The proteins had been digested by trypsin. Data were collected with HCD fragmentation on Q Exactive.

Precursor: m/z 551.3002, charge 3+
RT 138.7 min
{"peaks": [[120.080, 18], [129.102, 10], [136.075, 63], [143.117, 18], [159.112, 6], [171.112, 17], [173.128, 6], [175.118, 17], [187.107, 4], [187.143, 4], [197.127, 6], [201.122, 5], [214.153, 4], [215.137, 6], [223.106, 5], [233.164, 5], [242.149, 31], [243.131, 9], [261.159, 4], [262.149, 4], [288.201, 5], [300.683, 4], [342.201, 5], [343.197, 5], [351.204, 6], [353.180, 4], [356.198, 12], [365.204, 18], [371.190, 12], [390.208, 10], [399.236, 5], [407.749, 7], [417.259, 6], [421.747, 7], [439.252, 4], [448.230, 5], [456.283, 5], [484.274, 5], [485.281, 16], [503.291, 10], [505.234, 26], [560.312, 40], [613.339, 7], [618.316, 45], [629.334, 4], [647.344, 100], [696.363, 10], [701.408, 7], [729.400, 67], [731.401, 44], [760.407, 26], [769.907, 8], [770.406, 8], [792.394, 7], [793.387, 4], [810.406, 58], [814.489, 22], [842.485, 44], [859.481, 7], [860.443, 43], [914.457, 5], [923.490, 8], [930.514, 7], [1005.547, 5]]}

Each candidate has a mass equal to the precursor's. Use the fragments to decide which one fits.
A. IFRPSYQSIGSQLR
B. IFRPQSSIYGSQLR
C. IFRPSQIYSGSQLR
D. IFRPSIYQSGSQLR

Answer: C, IFRPSQIYSGSQLR.

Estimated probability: 0.99
Fragment assignments:
  120.080 immonium F
  136.075 immonium Y
  175.118 y1
  233.164 a2
  261.159 b2
  288.201 y2
  356.198 b6-H2O++
  365.204 b6++
  399.236 y3-NH3
  417.259 b3
  421.747 b7++
  485.281 y4-H2O
  503.291 y4
  560.312 y5
  618.316 y11++
  629.334 y6-H2O
  647.344 y6
  696.363 y12++
  701.408 a6
  729.400 b6
  769.907 y13++
  770.406 y13++ iso1
  792.394 y7-H2O
  793.387 y7-NH3
  810.406 y7
  814.489 a7
  842.485 b7
  923.490 y8
  1005.547 b8
Likely co-fragmented peptide: AGIELLDQSR, charge 2, m/z 551.30; its peaks: b3 242.149, y2 262.149, b4 371.190, y3 390.208, b5 484.274, y4 505.234, y6 731.401, y7 860.443